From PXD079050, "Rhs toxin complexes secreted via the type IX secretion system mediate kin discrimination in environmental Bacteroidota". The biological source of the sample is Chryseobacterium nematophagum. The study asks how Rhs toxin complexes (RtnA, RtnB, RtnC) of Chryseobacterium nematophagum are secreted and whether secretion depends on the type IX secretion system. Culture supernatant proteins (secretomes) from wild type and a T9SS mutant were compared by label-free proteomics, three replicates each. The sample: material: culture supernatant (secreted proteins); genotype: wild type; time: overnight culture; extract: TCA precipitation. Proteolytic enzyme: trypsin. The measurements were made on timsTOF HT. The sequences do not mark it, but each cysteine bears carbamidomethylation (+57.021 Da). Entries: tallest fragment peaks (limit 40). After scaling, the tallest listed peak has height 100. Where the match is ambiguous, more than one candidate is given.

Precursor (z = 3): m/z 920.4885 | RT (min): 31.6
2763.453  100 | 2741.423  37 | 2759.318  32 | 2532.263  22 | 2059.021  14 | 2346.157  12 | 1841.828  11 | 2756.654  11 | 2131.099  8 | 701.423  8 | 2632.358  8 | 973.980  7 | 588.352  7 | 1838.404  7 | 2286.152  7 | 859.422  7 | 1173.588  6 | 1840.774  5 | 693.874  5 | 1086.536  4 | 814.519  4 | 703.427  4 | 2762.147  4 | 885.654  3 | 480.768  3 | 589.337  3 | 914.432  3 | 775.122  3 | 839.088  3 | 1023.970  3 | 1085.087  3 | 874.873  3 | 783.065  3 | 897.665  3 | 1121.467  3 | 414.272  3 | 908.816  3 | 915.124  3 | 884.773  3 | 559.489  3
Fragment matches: 588.352 (y6) | 701.423 (y7 +I) | 814.519 (y8 +I) | 693.874 (y13++) | 2346.157 (y22) | 1173.588 (y22++) | 2532.263 (y24 +SV) | 414.272 (b4) | 859.422 (b8) | 2059.021 (b19) | 1086.536 (b20++ +I)
Top candidate: KVSVTDNDGKVTEYSANHIIIATGAR, highly likely, 90%
PTMs: none | Molecular formula: C118H195N35O41 | Error: +6.8 ppm | Explained intensity: 24% | Cleavages seen: 7 of 25 | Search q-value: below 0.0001 | From protein: Dihydrolipoyl dehydrogenase (lpdA, A0A3M7TG06) | Taxon: Chryseobacterium nematophagum